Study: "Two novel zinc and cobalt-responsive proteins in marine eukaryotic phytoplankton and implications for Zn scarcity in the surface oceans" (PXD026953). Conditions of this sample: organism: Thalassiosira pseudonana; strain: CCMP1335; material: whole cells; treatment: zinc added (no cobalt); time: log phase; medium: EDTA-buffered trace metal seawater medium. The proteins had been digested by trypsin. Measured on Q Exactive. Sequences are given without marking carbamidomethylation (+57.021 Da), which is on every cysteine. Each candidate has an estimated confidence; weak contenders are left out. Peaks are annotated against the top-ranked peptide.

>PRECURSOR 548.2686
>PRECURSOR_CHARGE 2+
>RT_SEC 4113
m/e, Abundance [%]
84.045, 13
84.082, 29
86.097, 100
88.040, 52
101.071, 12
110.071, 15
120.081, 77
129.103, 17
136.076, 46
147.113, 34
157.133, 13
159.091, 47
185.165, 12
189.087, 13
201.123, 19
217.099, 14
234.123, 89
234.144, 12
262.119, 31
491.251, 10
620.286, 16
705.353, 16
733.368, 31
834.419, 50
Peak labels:
147.113 → y1
234.144 → y2
491.251 → y4
620.286 → y5
733.368 → y6
834.419 → y7
262.119 → b2
129.103 → y1-H2O
234.123 → a2
84.045 → immonium E-H2O
84.082 → immonium K-NH3
86.097 → immonium L/I
101.071 → immonium Q
120.081 → immonium F
Assignment: NFTLEEQSK (confidence 99%)
Calculated monoisotopic mass: 1094.5244 Da; Precursor mass error: -1.6 ppm; From protein: RmlD-like substrate binding domain-containing protein (THAPSDRAFT_40788, B8C3A1); Observed mass: 1094.523 Da; Order taken from the database: N1-F2, E6-Q7